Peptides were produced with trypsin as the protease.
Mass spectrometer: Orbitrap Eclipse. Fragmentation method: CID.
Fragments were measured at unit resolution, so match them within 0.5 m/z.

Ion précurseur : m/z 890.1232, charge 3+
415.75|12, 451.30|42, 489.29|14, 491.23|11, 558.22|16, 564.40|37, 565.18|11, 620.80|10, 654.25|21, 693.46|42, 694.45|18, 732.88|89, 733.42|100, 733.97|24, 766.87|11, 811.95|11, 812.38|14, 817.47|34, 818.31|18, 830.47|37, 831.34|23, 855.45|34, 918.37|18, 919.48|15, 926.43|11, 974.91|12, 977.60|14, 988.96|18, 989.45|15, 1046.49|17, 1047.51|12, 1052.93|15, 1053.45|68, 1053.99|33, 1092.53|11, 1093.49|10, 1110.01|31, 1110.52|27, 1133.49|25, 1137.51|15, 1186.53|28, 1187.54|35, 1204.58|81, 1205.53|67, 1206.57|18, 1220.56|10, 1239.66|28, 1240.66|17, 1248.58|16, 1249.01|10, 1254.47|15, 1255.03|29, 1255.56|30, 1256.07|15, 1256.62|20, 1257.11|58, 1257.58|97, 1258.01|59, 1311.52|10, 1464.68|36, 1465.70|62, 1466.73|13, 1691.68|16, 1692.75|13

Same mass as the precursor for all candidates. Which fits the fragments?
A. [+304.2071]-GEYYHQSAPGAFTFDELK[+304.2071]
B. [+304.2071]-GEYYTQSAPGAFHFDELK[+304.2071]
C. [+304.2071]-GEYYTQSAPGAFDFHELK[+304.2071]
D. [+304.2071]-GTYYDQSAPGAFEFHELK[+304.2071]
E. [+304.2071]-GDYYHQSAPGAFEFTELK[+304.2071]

C
Ion types: b and y; matched: 14 for A, 20 for B, 25 for C, 11 for D and 6 for E.

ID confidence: confident
Fragment ions: 415.75 -> y4^2 | 451.30 -> y1 | 489.29 -> y5^2 or y10^3 | 491.23 -> b2 | 564.40 -> y2 | 654.25 -> b3 | 693.46 -> y3 | 694.45 -> y3 isotope | 732.88 -> y10^2 | 812.38 -> y12^2 | 817.47 -> b4 | 818.31 -> b4 isotope | 830.47 -> y4 | 831.34 -> y4 isotope | 918.37 -> b5 | 926.43 -> y14^2 | 977.60 -> y5 | 988.96 -> b15^2 | 1046.49 -> b6 | 1047.51 -> b6 isotope | 1053.45 -> b16^2 | 1092.53 -> y6 | 1110.01 -> b17^2 | 1133.49 -> b7 | 1186.53 -> b8-H2O | 1187.54 -> b8-NH3 | 1204.58 -> b8 | 1205.53 -> b8 isotope | 1239.66 -> y7 | 1240.66 -> y7 isotope | 1464.68 -> y10 | 1691.68 -> b13 | 1692.75 -> b13 isotope